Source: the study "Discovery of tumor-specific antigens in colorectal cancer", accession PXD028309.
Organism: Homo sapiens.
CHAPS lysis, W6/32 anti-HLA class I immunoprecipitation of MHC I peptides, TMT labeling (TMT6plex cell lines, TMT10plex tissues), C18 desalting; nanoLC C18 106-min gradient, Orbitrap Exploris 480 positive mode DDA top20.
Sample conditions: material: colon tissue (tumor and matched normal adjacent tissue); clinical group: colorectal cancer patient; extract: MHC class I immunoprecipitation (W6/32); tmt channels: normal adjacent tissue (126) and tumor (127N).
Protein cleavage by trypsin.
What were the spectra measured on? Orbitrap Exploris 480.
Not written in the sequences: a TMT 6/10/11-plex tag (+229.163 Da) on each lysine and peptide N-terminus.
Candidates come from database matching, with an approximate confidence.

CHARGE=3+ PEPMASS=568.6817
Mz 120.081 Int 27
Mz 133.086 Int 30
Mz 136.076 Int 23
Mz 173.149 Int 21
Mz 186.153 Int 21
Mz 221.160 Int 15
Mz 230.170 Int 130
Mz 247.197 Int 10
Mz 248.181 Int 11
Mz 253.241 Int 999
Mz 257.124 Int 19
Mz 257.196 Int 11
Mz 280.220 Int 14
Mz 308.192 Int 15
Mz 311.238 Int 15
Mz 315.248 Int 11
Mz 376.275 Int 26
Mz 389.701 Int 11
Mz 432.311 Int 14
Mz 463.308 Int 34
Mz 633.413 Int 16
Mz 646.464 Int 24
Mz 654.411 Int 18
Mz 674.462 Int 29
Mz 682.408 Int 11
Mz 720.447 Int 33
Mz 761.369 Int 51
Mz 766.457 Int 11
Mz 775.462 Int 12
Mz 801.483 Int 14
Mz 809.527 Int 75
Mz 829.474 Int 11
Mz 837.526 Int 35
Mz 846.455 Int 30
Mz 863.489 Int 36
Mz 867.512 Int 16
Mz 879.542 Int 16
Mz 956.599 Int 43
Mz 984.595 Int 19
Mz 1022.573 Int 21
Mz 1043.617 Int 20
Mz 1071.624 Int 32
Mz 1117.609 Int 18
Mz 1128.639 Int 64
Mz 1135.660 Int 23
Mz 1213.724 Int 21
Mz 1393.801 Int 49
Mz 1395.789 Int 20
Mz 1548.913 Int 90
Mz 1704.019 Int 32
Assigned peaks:
120.081,immonium F
136.076,immonium Y
230.170,whole tag
376.275,y1
463.308,y2
633.413,y4
646.464,a2
674.462,b2
720.447,y5
809.527,a3
837.526,b3
867.512,y6
956.599,a4
984.595,b4
1071.624,b5
1117.609,y8
1128.639,b6
1704.019,p
Proposed peptide: KSYFSGLSK
Confidence in the match: 99%
PTMs: only the fixed ones
Molecular formula: C71[13C]12H133N14[15N]3O20
Theoretical neutral mass: 1703.0226 Da
Explained intensity: 29%
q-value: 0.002
Peptide ends: one end was not made by the enzyme
Stretches of unproven order: none